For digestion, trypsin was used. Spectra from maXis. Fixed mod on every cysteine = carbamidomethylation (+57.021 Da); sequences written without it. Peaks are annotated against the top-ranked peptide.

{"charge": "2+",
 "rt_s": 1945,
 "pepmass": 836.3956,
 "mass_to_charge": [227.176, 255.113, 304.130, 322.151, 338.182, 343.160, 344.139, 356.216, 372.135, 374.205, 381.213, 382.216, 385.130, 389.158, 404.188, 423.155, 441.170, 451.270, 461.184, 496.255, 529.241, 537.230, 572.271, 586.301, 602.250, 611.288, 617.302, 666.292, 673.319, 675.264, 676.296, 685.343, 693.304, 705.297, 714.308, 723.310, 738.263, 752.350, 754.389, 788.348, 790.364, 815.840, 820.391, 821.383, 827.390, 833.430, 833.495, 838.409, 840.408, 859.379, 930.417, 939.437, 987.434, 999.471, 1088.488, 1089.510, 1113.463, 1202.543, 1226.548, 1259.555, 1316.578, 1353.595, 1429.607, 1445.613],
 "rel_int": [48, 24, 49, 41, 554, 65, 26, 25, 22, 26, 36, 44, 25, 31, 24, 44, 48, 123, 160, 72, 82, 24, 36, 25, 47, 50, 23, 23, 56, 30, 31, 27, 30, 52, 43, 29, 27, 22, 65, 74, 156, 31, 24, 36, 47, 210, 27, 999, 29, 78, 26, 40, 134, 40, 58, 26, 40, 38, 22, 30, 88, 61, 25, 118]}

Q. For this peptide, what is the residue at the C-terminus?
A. K (lysine).

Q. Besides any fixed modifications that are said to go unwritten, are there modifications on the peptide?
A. Negative.

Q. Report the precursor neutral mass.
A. Using (m/z − 1.00728) × 2, the mass is 1670.777 Da.

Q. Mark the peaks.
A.
y3 +AYK 381.213
y5 +YE 673.319
y6 +D 788.348
y7 +A 859.379
y8 +A 930.417
y9 +G 987.434
y10 +T 1088.488
y11 +N 1202.543
y12 +G 1259.555
y13 +G 1316.578
y14 +E 1445.613
y14++ 723.310
b2 +IL 227.176
b3 +E 356.216
b7 685.343
b11 999.471
y14-H2O++ 714.308
prec-H2O++ 827.390

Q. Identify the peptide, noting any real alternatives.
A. {"ILEGGNTGAADYEAYK": "firm, 99%"}

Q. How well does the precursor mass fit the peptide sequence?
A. Calc. m/z 836.3967, error -1.3 ppm.

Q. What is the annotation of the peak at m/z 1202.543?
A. The annotation at m/z 1202.543 is y11, which stands for the last 11 residues (NTGAADYEAYK), charge 1+.

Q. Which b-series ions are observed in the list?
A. b2, b3, b7 and b11.

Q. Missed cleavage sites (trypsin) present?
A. Count: 0.